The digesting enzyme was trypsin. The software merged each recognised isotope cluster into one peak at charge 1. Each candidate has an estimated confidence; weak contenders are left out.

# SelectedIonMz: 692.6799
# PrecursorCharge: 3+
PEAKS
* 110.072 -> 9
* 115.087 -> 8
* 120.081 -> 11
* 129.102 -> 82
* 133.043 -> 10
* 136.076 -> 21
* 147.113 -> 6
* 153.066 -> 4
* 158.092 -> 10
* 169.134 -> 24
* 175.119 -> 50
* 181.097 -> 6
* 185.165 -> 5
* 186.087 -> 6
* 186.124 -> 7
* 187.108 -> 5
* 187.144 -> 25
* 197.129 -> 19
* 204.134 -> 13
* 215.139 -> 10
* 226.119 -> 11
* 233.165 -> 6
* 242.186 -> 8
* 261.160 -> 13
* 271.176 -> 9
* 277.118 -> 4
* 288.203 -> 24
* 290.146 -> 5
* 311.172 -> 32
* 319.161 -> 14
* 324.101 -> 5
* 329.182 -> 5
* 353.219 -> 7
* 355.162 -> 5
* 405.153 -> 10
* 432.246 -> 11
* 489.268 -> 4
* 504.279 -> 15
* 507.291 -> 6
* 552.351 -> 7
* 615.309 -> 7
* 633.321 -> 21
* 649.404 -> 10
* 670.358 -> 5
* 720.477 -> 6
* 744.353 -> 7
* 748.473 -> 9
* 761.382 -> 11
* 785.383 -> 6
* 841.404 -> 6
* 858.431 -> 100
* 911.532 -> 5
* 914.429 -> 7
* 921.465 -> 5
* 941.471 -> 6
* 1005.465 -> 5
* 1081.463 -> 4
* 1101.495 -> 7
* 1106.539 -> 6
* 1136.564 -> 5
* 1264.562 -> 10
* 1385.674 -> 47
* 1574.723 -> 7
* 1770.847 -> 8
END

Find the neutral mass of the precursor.
In daltons, 2075.018, from (m/z − 1.00728) × 3.

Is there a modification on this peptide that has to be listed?
Yes, the peptide is modified: carbamidomethylation on C9 and oxidation on M10.

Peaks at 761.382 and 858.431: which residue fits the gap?
The two peaks differ by 97.049; this matches proline (P), residue mass 97.053.

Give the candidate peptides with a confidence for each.
#1 IKPVNPVYC[Carbamidomethyl]M[Oxidation]PQETIDR 98%

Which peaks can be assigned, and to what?
y7 = 858.431; y1 = 175.119; internal PVN = 311.172; Imm-Y = 136.076; y5 = 633.321; y4 = 504.279; y6 = 761.382; Imm-C(cam) = 133.043; y1-NH3 = 158.092; y10-CH4SO = 1264.562; b6 = 649.404; b7 = 748.473; y15-CH4SO = 1770.847; b2 = 242.186; y5-H2O = 615.309; y6-NH3 = 744.353; y9-CH4SO = 1101.495; y13-CH4SO = 1574.723; b5 = 552.351; y7-NH3 = 841.404; y8-CH4SO = 941.471; a7 = 720.477; internal PVNPV = 507.291; y2 = 290.146; internal PVNPVY = 670.358; b8 = 911.532; internal PQE = 355.162; y8 = 1005.465

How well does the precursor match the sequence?
Calculated m/z 692.6799 implies an error of -0.1 ppm.